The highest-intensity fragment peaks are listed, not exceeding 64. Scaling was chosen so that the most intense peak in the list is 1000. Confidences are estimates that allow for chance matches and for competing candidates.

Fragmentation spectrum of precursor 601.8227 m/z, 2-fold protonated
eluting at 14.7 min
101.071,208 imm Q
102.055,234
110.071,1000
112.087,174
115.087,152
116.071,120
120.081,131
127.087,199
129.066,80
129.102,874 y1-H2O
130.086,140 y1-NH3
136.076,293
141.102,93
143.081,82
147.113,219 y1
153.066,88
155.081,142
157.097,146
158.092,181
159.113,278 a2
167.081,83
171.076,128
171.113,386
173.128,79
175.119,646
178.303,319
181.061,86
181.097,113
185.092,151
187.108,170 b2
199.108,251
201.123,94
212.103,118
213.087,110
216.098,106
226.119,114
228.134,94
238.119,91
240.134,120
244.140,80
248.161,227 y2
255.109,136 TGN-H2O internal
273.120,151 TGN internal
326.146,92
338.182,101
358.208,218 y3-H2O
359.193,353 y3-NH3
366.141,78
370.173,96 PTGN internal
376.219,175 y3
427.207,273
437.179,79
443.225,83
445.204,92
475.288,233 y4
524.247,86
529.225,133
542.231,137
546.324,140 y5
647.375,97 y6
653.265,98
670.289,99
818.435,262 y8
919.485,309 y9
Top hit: VSPTGNTAVQTK
Posterior probability: 99%
Formula: C50H87N15O19
Precursor error: +0.5 ppm
Matched intensity: 36%
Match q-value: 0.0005
Protein match: Neuroglian (O3P69_003698, A0AAW0UF96)
Species: Scylla paramamosain

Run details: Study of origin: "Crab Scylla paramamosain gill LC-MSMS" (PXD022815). Biological source: Scylla paramamosain. Protease for the digest: trypsin. Acquisition details: instrument Orbitrap Fusion Lumos, fragmentation HCD.